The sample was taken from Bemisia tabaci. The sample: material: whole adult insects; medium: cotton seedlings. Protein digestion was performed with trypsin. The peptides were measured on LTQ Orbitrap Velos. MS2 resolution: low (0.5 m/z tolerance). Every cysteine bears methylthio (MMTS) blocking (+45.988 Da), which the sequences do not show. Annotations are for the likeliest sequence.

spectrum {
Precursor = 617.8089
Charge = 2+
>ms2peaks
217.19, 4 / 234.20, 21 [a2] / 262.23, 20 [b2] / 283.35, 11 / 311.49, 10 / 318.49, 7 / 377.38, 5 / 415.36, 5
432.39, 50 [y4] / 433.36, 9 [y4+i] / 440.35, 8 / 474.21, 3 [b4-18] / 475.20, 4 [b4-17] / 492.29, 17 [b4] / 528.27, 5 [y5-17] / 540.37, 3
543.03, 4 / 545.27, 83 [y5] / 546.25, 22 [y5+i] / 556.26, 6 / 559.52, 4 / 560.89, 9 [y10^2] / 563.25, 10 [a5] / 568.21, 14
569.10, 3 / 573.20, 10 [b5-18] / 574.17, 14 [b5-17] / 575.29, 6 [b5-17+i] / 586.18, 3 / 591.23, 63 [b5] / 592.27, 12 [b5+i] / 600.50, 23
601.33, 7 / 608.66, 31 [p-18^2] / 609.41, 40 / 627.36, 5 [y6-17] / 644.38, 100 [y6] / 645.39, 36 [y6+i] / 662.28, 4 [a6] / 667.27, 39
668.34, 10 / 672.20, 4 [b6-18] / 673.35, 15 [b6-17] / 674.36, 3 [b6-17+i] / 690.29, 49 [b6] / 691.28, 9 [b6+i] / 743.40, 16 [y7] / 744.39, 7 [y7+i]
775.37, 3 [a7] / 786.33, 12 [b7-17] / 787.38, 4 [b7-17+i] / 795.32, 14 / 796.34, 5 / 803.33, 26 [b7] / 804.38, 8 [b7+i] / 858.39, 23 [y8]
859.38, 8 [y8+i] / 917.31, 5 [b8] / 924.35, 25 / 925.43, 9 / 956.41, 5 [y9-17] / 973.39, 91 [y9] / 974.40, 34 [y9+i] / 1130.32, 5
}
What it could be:
  NFDDVVINNGK	firm, 99%
Mods: none; Share of listed intensity explained: 77%; Bonds covered: 8 of 10; Stretches of unproven order: N9-K11